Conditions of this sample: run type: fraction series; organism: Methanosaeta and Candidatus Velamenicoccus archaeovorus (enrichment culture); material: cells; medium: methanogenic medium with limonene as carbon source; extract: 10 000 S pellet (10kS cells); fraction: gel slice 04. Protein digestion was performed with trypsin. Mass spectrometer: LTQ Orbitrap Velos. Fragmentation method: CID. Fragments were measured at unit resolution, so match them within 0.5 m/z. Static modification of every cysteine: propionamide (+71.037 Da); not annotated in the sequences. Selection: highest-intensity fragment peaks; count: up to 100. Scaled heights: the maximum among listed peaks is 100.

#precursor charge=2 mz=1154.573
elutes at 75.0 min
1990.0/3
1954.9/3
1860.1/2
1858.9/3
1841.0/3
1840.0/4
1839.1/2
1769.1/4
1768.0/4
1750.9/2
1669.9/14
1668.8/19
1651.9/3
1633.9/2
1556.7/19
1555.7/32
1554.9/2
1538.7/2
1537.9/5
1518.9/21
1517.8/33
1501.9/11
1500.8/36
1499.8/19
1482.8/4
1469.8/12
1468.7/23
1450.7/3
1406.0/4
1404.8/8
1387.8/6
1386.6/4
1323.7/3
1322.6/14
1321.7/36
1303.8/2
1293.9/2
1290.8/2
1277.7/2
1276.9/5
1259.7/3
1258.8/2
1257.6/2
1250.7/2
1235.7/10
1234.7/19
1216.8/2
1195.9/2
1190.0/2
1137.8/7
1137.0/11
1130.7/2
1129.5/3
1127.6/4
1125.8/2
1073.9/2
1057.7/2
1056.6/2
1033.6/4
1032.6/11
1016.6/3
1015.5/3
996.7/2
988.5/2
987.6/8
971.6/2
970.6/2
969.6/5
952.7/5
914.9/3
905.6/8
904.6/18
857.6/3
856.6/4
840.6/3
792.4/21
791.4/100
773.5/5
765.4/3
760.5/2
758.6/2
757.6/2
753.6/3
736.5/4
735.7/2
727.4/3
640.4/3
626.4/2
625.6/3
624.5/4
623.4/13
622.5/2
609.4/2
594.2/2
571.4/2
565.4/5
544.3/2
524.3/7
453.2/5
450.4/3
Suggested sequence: QLLDAVLSFSSDQLPEDMATK
Certainty: 0.99
Elemental formula: C100H162N24O36S; Theoretical neutral mass: 2307.1304 Da; Explained intensity: 81%; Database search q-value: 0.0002; Observed mass: 2307.131 Da; Order not shown by the fragments: Q1-D4, S11-D12, P15-E16, A19-K21
Annotation: 450.4 (y4), 453.2 (b4-NH3), 524.3 (b5-NH3), 565.4 (y5), 623.4 (b6-NH3), 624.5 (b6-NH3 iso1), 640.4 (b6), 736.5 (b7-NH3), 753.6 (b7), 773.5 (y7-H2O), 791.4 (y7), 792.4 (y7 iso1), 840.6 (b8), 904.6 (y8), 905.6 (y8 iso1), 969.6 (b9-H2O), 987.6 (b9), 988.5 (b9 iso1), 1015.5 (y9-NH3), 1032.6 (y9), 1033.6 (y9 iso1), 1056.6 (b10-H2O), 1129.5 (y10-H2O), 1130.7 (y10-H2O iso1), 1234.7 (y11), 1235.7 (y11 iso1), 1259.7 (b12-NH3), 1321.7 (y12), 1322.6 (y12 iso1), 1387.8 (b13-NH3), 1404.8 (b13), 1406.0 (b13 iso1), 1450.7 (y13-H2O), 1468.7 (y13), 1469.8 (y13 iso1), 1499.8 (b14-H2O), 1500.8 (b14-NH3), 1501.9 (b14-NH3 iso1), 1517.8 (b14), 1518.9 (b14 iso1), 1555.7 (y14), 1556.7 (y14 iso1), 1651.9 (y15-NH3), 1668.8 (y15), 1669.9 (y15 iso1), 1768.0 (y16), 1769.1 (y16 iso1), 1839.1 (y17), 1858.9 (b17), 1990.0 (b18)